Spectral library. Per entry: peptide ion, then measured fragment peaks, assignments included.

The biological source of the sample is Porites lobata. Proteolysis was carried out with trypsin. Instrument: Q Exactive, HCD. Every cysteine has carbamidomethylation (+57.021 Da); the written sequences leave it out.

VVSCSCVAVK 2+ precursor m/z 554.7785
<p m="171.149" h="100"/> [a2+]
<p m="494.223" h="95"/>
<p m="910.412" h="47"/> [y8+]
<p m="199.144" h="33"/> [b2+]
<p m="86.097" h="21"/>
<p m="147.113" h="18"/> [y1+]
<p m="663.348" h="13"/> [y6+]
<p m="518.268" h="11"/>
<p m="129.102" h="10"/> [y1-H2O+]
<p m="133.061" h="9"/>
<p m="493.219" h="8"/>
<p m="251.068" h="8"/>
<p m="823.380" h="7"/> [y7+]
<p m="544.781" h="7"/>
<p m="105.066" h="7"/>
<p m="130.086" h="7"/> [y1-NH3+]
<p m="317.219" h="6"/> [y3+]
<p m="84.045" h="6"/>
<p m="199.071" h="6"/>
<p m="136.076" h="6"/>
<p m="197.128" h="6"/>
<p m="214.155" h="6"/>
<p m="248.070" h="6"/>
<p m="423.188" h="6"/>
<p m="126.055" h="6"/>
<p m="497.258" h="5"/>
<p m="244.093" h="5"/>
<p m="84.081" h="5"/> [imm K-NH3]
<p m="175.119" h="5"/>
<p m="225.123" h="5"/>
<p m="631.350" h="5"/>
<p m="97.395" h="4"/>
<p m="110.072" h="4"/>
<p m="513.278" h="4"/>
<p m="903.527" h="4"/>
<p m="412.194" h="4"/> [y7++]
<p m="512.780" h="4"/>
<p m="143.118" h="4"/>
<p m="101.071" h="4"/>
<p m="102.055" h="4"/>
<p m="138.055" h="3"/>
<p m="460.240" h="3"/>
<p m="187.108" h="3"/>
<p m="246.181" h="3"/> [y2+]
<p m="801.418" h="3"/>
<p m="224.139" h="3"/>
<p m="178.053" h="3"/>
<p m="496.238" h="3"/> [y9-H2O++]
<p m="865.410" h="3"/>
<p m="863.385" h="3"/>
<p m="286.176" h="3"/> [b3+]
<p m="217.082" h="3"/>
<p m="647.228" h="3"/>
<p m="220.075" h="3"/>
<p m="196.144" h="3"/>
<p m="1009.478" h="3"/> [y9+]
<p m="665.235" h="3"/>
<p m="210.025" h="3"/>
<p m="284.173" h="3"/>
<p m="227.066" h="2"/>
<p m="101.157" h="2"/>
<p m="173.128" h="2"/>
<p m="329.127" h="2"/>
<p m="88.040" h="2"/>
<p m="189.087" h="2"/>
<p m="201.123" h="2"/>
<p m="242.150" h="2"/>
<p m="183.112" h="2"/>
<p m="418.174" h="2"/> [internal SCVA]
<p m="441.197" h="1"/>
<p m="232.140" h="1"/>
<p m="235.074" h="1"/>
<p m="506.290" h="1"/>
<p m="171.112" h="1"/>
<p m="455.708" h="1"/> [y8++]
<p m="777.360" h="1"/>
<p m="201.087" h="1"/>
<p m="896.452" h="1"/>
<p m="590.276" h="1"/>
<p m="244.166" h="1"/>
<p m="504.272" h="1"/>
<p m="234.145" h="1"/>
<p m="746.296" h="1"/>
<p m="133.043" h="1"/> [imm C(cam)]
<p m="204.086" h="1"/>
<p m="258.145" h="1"/>
<p m="185.092" h="1"/>
<p m="422.212" h="1"/>
<p m="213.098" h="1"/>
<p m="448.731" h="1"/>
<p m="217.064" h="1"/>
<p m="576.318" h="1"/> [y5+]
<p m="213.087" h="1"/>
<p m="312.155" h="1"/>
<p m="468.770" h="1"/>
<p m="226.083" h="1"/>
<p m="144.066" h="1"/>
<p m="665.329" h="1"/>
<p m="602.316" h="1"/>
<p m="113.071" h="1"/>
P(correct): 99%

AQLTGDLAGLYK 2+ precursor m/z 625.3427
<p m="200.103" h="100"/> [b2+]
<p m="183.076" h="41"/> [b2-NH3+]
<p m="120.081" h="33"/>
<p m="89.071" h="30"/>
<p m="1050.582" h="26"/> [y10+]
<p m="937.498" h="25"/> [y9+]
<p m="133.061" h="22"/>
<p m="136.076" h="21"/> [imm Y]
<p m="219.149" h="20"/>
<p m="276.065" h="18"/>
<p m="691.377" h="18"/>
<p m="836.450" h="17"/> [y8+]
<p m="147.113" h="17"/> [y1+]
<p m="129.102" h="16"/> [y1-H2O+]
<p m="215.139" h="10"/>
<p m="480.282" h="10"/> [y4+]
<p m="313.187" h="10"/> [b3+]
<p m="284.124" h="10"/>
<p m="427.181" h="9"/>
<p m="101.071" h="9"/> [imm Q]
<p m="229.118" h="9"/>
<p m="664.403" h="9"/> [y6+]
<p m="217.137" h="9"/>
<p m="169.133" h="8"/>
<p m="310.176" h="8"/> [y2+]
<p m="530.337" h="8"/>
<p m="130.086" h="8"/> [y1-NH3+]
<p m="247.144" h="8"/>
<p m="166.050" h="8"/>
<p m="185.165" h="7"/>
<p m="426.198" h="7"/>
<p m="210.025" h="7"/>
<p m="198.087" h="7"/>
<p m="201.123" h="6"/>
<p m="172.108" h="6"/> [a2+]
<p m="1001.576" h="6"/>
<p m="873.503" h="6"/>
<p m="187.144" h="6"/>
<p m="551.318" h="6"/> [y5+]
<p m="615.831" h="6"/>
<p m="615.330" h="5"/>
<p m="529.334" h="5"/>
<p m="645.390" h="5"/>
<p m="311.170" h="5"/>
<p m="532.309" h="5"/>
<p m="248.070" h="5"/>
<p m="227.102" h="5"/>
<p m="1005.501" h="5"/>
<p m="216.098" h="5"/>
<p m="116.071" h="5"/>
<p m="306.159" h="5"/>
<p m="188.103" h="5"/>
<p m="312.155" h="4"/>
<p m="175.119" h="4"/>
<p m="240.134" h="4"/>
<p m="381.176" h="4"/>
<p m="171.076" h="4"/>
<p m="159.076" h="4"/>
<p m="87.100" h="4"/>
<p m="919.486" h="4"/> [y9-H2O+]
<p m="213.160" h="4"/>
<p m="580.820" h="4"/> [y11-H2O++]
<p m="143.118" h="4"/>
<p m="245.130" h="4"/>
<p m="734.386" h="4"/>
<p m="1033.574" h="4"/> [y10-H2O+ isotope]
<p m="155.081" h="4"/>
<p m="804.459" h="4"/>
<p m="610.320" h="4"/>
<p m="294.145" h="4"/>
<p m="1032.567" h="4"/> [y10-H2O+]
<p m="601.341" h="3"/>
<p m="346.193" h="3"/>
<p m="104.053" h="3"/>
<p m="242.150" h="3"/> [internal LAG]
<p m="102.055" h="3"/>
<p m="159.091" h="3"/>
<p m="342.166" h="3"/>
<p m="87.056" h="3"/>
<p m="523.288" h="3"/>
<p m="197.128" h="3"/>
<p m="381.213" h="3"/> [y7-H2O++]
<p m="171.113" h="3"/>
<p m="490.161" h="3"/>
<p m="271.151" h="3"/>
<p m="771.446" h="3"/>
<p m="293.113" h="3"/>
<p m="258.145" h="3"/>
<p m="972.566" h="3"/>
<p m="539.282" h="3"/>
<p m="157.097" h="3"/>
<p m="414.234" h="3"/> [b4+]
<p m="88.040" h="3"/> [imm D]
<p m="178.053" h="3"/>
<p m="779.428" h="3"/> [y7+]
<p m="445.276" h="3"/>
<p m="700.410" h="3"/>
<p m="294.181" h="3"/>
<p m="890.474" h="3"/>
<p m="97.396" h="3"/>
P(correct): 99%